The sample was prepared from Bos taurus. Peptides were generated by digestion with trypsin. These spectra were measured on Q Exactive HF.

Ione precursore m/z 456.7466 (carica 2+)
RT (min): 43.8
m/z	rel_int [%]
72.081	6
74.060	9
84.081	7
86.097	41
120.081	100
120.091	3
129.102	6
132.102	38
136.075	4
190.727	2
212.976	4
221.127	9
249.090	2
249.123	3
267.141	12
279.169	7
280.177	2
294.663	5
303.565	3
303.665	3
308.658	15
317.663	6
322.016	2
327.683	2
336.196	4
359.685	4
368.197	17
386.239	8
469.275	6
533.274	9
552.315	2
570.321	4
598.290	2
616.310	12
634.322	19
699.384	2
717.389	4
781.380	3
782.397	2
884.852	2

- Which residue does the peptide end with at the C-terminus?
  It is leucine or isoleucine (L/I).

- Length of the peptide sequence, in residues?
  It contains 8 residues.

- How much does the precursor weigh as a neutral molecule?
  Neutral mass = 2 × (m/z − 1.00728) = 911.479 Da.

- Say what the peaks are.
  120.081 is Imm-F, 86.097 is Imm-L/I, 132.102 is y1, 634.322 is b6, 308.658 is b6-H2O²⁺, 267.141 is b5²⁺, 616.310 is b6-H2O, 74.060 is Imm-T, 221.127 is int. TF-CO, 533.274 is b5, 386.239 is b4, 84.081 is Imm-K-NH3, 279.169 is y2, 317.663 is b6²⁺, 72.081 is Imm-V, 469.275 is b5-CH4SO, 717.389 is b7-CH4SO, 570.321 is b6-CH4SO, 781.380 is b7, 249.123 is int. TF, 249.090 is int. M(ox)T

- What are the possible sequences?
  * KGTVM(ox)TFL	0.99

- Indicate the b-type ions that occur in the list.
  b4, b5, b6 and b7.

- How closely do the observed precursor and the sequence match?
  Expected m/z 456.7466; deviation 0.0 ppm.

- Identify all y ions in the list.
  y1 and y2.

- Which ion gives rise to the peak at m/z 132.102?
  The annotation at m/z 132.102 is y1, which stands for the last residue (L), charge 1+.